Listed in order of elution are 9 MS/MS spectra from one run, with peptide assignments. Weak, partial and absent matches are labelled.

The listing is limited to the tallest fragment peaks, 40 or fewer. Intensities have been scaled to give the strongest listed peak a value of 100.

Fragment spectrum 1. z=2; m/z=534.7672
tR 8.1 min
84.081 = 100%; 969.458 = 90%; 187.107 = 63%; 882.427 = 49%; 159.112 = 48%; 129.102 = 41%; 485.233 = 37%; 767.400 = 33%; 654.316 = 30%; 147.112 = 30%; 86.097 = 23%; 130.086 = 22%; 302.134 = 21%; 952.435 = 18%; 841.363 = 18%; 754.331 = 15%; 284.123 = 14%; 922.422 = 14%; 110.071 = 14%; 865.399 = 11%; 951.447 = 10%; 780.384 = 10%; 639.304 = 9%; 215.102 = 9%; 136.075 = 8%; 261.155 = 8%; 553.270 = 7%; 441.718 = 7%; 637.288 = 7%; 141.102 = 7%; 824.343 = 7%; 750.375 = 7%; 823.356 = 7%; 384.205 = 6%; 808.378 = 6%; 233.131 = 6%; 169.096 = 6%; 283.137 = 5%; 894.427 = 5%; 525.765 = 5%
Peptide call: none found

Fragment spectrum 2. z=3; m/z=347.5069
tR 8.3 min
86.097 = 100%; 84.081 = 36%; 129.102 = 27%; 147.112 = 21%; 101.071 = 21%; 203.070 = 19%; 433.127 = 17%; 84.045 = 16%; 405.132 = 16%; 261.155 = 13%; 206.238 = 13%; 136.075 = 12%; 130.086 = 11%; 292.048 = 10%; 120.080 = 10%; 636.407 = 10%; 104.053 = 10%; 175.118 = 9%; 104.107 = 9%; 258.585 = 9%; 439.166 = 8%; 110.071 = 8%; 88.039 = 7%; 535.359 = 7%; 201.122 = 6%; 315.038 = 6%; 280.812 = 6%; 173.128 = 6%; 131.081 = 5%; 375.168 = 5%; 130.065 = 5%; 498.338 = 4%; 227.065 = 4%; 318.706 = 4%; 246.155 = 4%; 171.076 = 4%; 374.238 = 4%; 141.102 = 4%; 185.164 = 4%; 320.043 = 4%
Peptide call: KM[+15.9949]M[+31.9898]LDLNK
Assignment confidence: 0.85
Close rivals: none
Peaks accounted for:
m/z 86.097: immonium L/I
m/z 84.081: immonium K-NH3
m/z 129.102: y1-H2O
m/z 147.112: y1
m/z 261.155: y2
m/z 130.086: y1-NH3
m/z 104.053: immonium M
m/z 439.166: b3
m/z 88.039: immonium D
m/z 131.081: y2++
m/z 375.168: b3-CH4SO
m/z 374.238: y3

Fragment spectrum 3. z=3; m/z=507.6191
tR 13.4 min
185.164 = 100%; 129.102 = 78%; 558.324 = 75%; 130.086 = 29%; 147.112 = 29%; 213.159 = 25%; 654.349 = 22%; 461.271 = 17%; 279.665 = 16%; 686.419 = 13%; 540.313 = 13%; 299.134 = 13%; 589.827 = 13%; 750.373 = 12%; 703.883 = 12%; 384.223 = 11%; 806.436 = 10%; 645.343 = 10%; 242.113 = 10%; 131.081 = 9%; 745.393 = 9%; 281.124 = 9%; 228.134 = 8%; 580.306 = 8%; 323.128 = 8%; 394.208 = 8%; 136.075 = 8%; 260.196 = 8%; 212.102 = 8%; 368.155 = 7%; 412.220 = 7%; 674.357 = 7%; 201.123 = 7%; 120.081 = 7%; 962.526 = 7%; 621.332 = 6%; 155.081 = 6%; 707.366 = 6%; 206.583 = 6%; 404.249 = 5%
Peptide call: IDISAIM[+15.9949]SVNLSLK selected as M+1
Assignment confidence: 0.65
Close rivals: VLAITSYSIPESIK (0.10)
More than one peptide fits the precursor and some of the fragments.
Peaks accounted for for the first candidate:
m/z 129.102: y1-H2O
m/z 130.086: y1-NH3
m/z 147.112: y1
m/z 589.827: y11++
m/z 703.883: y13++
m/z 260.196: y2
m/z 201.123: a2

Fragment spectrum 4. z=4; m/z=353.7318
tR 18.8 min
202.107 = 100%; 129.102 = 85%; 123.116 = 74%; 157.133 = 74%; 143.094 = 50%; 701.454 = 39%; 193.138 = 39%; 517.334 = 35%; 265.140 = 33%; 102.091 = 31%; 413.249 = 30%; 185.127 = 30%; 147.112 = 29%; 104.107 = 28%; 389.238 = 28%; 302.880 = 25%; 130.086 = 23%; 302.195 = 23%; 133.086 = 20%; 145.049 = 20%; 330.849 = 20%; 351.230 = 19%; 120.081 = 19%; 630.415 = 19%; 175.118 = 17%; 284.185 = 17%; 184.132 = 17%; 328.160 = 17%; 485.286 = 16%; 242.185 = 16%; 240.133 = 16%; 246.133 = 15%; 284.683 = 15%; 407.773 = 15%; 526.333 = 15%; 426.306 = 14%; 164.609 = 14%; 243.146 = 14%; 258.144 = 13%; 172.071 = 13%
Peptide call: IKGNIALAIKLEK selected as M+1
Assignment confidence: 0.99
Close rivals: none
Peaks accounted for:
m/z 129.102: y1-H2O
m/z 701.454: y6
m/z 517.334: y4
m/z 413.249: b4
m/z 147.112: y1
m/z 389.238: y3
m/z 130.086: y1-NH3
m/z 351.230: y6++
m/z 630.415: y5
m/z 242.185: b2
m/z 407.773: y7++
m/z 526.333: b5
m/z 426.306: internal-LAIK
m/z 258.144: y2-H2O

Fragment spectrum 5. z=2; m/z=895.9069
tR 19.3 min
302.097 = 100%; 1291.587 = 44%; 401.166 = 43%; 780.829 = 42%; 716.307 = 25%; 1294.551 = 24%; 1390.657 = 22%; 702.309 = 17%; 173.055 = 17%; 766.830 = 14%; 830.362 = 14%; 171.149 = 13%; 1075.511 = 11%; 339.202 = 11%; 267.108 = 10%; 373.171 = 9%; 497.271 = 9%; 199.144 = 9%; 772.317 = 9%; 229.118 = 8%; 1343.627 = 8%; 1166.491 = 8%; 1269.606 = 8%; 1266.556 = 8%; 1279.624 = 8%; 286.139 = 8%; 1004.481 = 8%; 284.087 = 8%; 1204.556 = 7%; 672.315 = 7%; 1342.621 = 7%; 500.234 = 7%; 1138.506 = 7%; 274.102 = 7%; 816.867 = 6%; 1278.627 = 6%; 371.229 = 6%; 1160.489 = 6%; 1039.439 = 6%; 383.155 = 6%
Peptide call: no peptide assigned

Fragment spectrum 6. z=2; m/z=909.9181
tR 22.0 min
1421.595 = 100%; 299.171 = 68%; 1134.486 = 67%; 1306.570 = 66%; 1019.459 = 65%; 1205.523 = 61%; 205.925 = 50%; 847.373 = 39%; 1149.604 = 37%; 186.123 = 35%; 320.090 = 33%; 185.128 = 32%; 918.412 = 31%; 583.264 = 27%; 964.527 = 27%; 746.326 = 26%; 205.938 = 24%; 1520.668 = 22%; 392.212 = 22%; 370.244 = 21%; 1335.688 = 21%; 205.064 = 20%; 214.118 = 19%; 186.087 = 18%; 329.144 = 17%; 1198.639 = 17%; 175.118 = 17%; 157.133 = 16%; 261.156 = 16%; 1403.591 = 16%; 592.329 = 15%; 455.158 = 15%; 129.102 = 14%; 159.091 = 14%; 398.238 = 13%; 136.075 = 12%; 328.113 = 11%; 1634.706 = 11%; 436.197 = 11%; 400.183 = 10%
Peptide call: IANVDTADTATYYC[+71.0371]AR
Assignment confidence: 0.70
Close rivals: none
Peaks accounted for:
m/z 1421.595: y12
m/z 299.171: b3
m/z 1134.486: y9
m/z 1306.570: y11
m/z 1019.459: y8
m/z 1205.523: y10
m/z 847.373: y6
m/z 186.123: internal-NV-CO
m/z 185.128: b2
m/z 918.412: y7
m/z 583.264: y4
m/z 746.326: y5
m/z 1520.668: y13
m/z 370.244: a4
m/z 214.118: internal-NV
m/z 186.087: internal-AN
m/z 329.144: internal-NVD
m/z 175.118: y1
m/z 157.133: a2
m/z 1403.591: y12-H2O
m/z 398.238: b4
m/z 136.075: immonium Y
m/z 1634.706: y14
m/z 400.183: internal-ANVD

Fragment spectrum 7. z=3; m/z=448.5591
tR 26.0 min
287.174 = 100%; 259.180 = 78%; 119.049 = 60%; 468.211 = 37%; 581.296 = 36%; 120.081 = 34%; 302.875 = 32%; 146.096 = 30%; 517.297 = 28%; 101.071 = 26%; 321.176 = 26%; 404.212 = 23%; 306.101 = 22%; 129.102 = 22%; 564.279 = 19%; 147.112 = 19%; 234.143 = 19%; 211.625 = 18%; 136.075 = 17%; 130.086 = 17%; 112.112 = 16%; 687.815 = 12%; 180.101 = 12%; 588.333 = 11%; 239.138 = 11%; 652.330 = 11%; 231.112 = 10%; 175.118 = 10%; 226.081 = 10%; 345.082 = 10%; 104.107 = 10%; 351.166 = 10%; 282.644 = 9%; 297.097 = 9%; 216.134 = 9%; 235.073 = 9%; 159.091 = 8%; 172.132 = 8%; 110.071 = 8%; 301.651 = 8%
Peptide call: [+26.0157]-IFYNQAIM[+15.9949]SSK
Assignment confidence: 0.85
Close rivals: none
Peaks accounted for:
m/z 287.174: b2
m/z 259.180: a2
m/z 468.211: y4
m/z 581.296: y5
m/z 120.081: immonium F
m/z 517.297: y5-CH4SO
m/z 101.071: immonium Q
m/z 321.176: y3
m/z 404.212: y4-CH4SO
m/z 129.102: y1-H2O
m/z 564.279: b4
m/z 147.112: y1
m/z 234.143: y2
m/z 136.075: immonium Y
m/z 130.086: y1-NH3
m/z 112.112: a1
m/z 588.333: y6-CH4SO
m/z 652.330: y6
m/z 216.134: y2-H2O
m/z 235.073: internal-M[+15.9949]S

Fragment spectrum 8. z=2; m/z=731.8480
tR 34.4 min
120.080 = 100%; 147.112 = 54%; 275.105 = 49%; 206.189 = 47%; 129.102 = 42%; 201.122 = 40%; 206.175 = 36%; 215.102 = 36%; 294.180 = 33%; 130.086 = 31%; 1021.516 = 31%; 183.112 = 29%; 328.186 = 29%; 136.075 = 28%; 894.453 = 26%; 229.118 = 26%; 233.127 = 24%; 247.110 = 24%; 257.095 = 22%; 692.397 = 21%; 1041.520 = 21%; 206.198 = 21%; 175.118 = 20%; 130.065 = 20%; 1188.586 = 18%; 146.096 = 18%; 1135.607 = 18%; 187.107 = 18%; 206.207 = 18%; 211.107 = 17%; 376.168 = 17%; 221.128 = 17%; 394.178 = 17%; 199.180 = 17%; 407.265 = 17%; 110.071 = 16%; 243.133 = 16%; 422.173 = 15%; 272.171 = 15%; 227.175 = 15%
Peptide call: [+26.0157]-M[+15.9949]TFFSDGELVFK
Assignment confidence: 0.85
Close rivals: none
Peaks accounted for:
m/z 120.080: immonium F
m/z 147.112: y1
m/z 275.105: b2
m/z 129.102: y1-H2O
m/z 294.180: y2
m/z 130.086: y1-NH3
m/z 894.453: y8
m/z 247.110: a2
m/z 257.095: b2-H2O
m/z 692.397: y6
m/z 1041.520: y9
m/z 1188.586: y10
m/z 211.107: b2-CH4SO
m/z 394.178: a3
m/z 243.133: internal-EL
m/z 422.173: b3

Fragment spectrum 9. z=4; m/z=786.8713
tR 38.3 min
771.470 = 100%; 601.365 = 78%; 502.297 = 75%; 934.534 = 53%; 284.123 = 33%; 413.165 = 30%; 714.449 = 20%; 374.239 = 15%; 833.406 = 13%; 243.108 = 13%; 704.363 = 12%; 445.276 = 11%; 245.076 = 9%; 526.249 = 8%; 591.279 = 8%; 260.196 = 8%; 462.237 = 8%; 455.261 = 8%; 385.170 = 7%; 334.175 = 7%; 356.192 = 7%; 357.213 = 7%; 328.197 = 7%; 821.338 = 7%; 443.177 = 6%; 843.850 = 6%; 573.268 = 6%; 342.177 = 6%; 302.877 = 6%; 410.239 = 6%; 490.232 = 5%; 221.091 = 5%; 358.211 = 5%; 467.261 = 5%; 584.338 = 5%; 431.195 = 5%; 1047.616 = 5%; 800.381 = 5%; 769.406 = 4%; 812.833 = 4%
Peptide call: KM[+15.9949]DVTIEPSEEPLFPADELYGIVGANLK plus an iron(III) ion in place of three protons (+52.911 Da), site not determined
Assignment confidence: 0.40
Close rivals: none
Peaks accounted for:
m/z 771.470: y8
m/z 601.365: y6
m/z 502.297: y5
m/z 934.534: y9
m/z 284.123: internal-PAD
m/z 413.165: internal-PADE
m/z 714.449: y7
m/z 374.239: y3
m/z 833.406: b7
m/z 243.108: internal-GAN
m/z 704.363: b6
m/z 445.276: y4
m/z 245.076: internal-DE
m/z 526.249: internal-PADEL
m/z 591.279: b5
m/z 260.196: y2
m/z 462.237: a4
m/z 455.261: internal-PLFP
m/z 334.175: internal-LYG
m/z 356.192: internal-GANL
m/z 357.213: y3-NH3
m/z 573.268: b5-H2O
m/z 342.177: internal-VGAN
m/z 490.232: b4
m/z 221.091: internal-YG
m/z 358.211: internal-PLF
m/z 584.338: y6-NH3
m/z 1047.616: y10
m/z 769.406: b7-CH4SO

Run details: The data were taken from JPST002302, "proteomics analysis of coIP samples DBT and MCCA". The sample analysed here came from Mus musculus. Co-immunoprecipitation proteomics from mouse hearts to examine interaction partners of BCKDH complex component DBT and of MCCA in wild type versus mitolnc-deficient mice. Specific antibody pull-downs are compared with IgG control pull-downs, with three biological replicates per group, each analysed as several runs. Experimental condition: genotype: wild type; treatment: anti-MCCA antibody pull-down. Digestion: trypsin. These are HCD spectra acquired on Q Exactive.